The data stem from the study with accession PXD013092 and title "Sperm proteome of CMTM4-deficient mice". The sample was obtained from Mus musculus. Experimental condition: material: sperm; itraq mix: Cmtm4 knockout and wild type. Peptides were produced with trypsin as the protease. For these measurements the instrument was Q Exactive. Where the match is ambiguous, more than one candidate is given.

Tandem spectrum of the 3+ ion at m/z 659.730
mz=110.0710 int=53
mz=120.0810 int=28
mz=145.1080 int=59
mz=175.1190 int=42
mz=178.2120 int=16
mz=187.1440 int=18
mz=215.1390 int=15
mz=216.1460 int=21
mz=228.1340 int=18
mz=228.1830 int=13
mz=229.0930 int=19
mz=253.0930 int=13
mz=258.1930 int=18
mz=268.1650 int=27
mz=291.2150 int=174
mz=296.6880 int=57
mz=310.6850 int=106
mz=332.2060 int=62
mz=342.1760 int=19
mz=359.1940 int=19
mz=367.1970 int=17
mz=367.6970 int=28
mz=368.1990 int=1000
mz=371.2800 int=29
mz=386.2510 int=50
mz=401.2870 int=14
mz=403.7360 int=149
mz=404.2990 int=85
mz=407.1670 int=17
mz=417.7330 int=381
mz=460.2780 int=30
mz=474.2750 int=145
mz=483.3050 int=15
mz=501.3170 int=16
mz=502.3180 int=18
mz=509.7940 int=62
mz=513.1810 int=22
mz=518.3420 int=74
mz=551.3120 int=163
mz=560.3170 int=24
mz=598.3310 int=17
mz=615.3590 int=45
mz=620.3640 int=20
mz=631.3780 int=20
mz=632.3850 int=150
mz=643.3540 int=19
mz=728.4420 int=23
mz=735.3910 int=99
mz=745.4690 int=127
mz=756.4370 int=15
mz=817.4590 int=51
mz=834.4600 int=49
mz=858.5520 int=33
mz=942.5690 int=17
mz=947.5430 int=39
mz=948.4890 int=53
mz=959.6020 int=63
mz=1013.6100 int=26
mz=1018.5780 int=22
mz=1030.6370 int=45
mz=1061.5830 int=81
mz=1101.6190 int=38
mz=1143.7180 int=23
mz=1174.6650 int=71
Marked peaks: 368.1990 [b6++] | 417.7330 [b7++] | 291.2150 [y1] | 551.3120 [b10-H2O++] | 632.3850 [y4] | 474.2750 [b8++] | 745.4690 [y5] | 310.6850 [b5++] | 735.3910 [b6] | 404.2990 [y2] | 518.3420 [y3] | 959.6020 [y7] | 509.7940 [b9++] | 145.1080 [tag ion] | 110.0710 [imm. H] | 386.2510 [b3] | 834.4600 [b7] | 1030.6370 [y8] | 615.3590 [y4-NH3] | 947.5430 [b8] | 1101.6190 [b10-H2O] | 858.5520 [y6] | 268.1650 [IGP internal] | 1013.6100 [y8-NH3] | 560.3170 [b10++] | 728.4420 [y5-NH3] | 1143.7180 [y9] | 1018.5780 [b9] | 216.1460 [b1] | 620.3640 [b5] | 229.0930 [NN internal] | 359.1940 [b6-H2O++] | 342.1760 [LNN internal] | 228.1340 [LN internal] | 187.1440 [TL-CO internal] | 942.5690 [y7-NH3] | 407.1670 [GPHD internal] | 501.3170 [y3-NH3] | 483.3050 [b4] | 215.1390 [TL internal] | 253.0930 [HD internal]
First choice: (itraq4)-AIGPHDVLATLLNNLK(itraq4)
Confidence: 99%
Not ruled out: -
Mods: an iTRAQ 4-plex tag on the N-terminus and an iTRAQ 4-plex tag on K16; Share of listed intensity explained: 80%; Taxon: Mus musculus; Neutral mass: 1976.168 Da